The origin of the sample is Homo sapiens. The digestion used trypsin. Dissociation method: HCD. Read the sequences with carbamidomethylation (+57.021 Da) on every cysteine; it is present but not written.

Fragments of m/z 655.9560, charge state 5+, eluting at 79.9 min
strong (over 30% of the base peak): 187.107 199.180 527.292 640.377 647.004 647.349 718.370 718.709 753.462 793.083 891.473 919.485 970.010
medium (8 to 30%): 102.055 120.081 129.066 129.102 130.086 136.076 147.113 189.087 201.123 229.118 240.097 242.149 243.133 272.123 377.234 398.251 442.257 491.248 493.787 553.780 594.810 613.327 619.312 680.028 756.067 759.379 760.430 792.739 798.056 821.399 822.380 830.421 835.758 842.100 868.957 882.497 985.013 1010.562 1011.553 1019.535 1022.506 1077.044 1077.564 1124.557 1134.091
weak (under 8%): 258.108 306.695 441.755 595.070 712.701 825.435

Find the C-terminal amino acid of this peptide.
K, that is, lysine.

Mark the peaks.
147.113 [y1 +K], 825.435 [y13^2], 868.957 [y14^2 +S], 919.485 [y15^2 +T], 613.327 [y15^3], 970.010 [y16^2 +T], 647.004 [y16^3], 1019.535 [y17^2 +V], 680.028 [y17^3], 1077.044 [y18^2 +D], 718.370 [y18^3], 756.067 [y19^3 +L], 398.251 [b3 +RIQ], 527.292 [b4 +E], 640.377 [b5 +I], 753.462 [b6 +I], 377.234 [b6^2], 882.497 [b7 +E], 441.755 [b7^2], 1010.562 [b8 +Q], 129.102 [y1-H2O], 130.086 [y1-NH3], 201.123 [y2-NH3], 189.087 [internal TS], 229.118 [internal LD], 240.097 [internal QE-H2O], 242.149 [internal IQ], 243.133 [internal EI], 258.108 [internal QE], 102.055 [imm. E], 136.076 [imm. Y], 718.709 [y18^3 M+1]

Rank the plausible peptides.
RIQEIIEQLDVTTSEYEKEKLNERLAK (confidence 99%)

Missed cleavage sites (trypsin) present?
Missed cleavage count: 4; located after R1, K18, K20 and R24.

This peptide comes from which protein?
60 kDa heat shock protein, mitochondrial (HSPD1, P10809), residues 370 to 396.